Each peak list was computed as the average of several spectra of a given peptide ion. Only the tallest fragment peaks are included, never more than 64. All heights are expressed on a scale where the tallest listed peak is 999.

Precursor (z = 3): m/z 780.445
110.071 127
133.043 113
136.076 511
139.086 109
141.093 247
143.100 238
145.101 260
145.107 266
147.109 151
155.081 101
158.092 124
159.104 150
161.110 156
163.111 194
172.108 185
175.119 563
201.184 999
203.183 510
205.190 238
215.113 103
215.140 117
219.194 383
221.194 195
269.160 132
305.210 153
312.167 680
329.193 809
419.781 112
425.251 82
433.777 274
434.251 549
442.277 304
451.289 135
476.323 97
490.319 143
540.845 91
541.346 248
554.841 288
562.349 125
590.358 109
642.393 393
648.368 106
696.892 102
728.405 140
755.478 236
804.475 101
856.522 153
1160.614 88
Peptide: [iTRAQ8plex]-EK[iTRAQ8plex]LEASGC[Carbamidomethyl]TLTVLPGR
Estimated probability: 0.99
Molecular formula: C87[13C]14H175N27[15N]2O31S
Share of listed intensity explained: 48%
From protein: Large ribosomal subunit protein uL15c (RPL15, P25873)
Protein positions: 224-239
Protein's organism: Arabidopsis thaliana
Fragment matches:
329.193 y3
312.167 y3-NH3
175.119 y1
434.251 b1
642.393 y6
442.277 y4
554.841 b4 2+
433.777 b2 2+
541.346 y5
755.478 y7
305.210 tag ion
856.522 y8
490.319 b3 2+
158.092 y1-NH3
215.140 internal-TL
133.043 immonium C(cam)
590.358 b5 2+
215.113 y2-NH3
155.081 internal-PG
1160.614 y11
425.251 y4-NH3

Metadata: Sample organism: Arabidopsis thaliana. MS2 fragmentation method: HCD.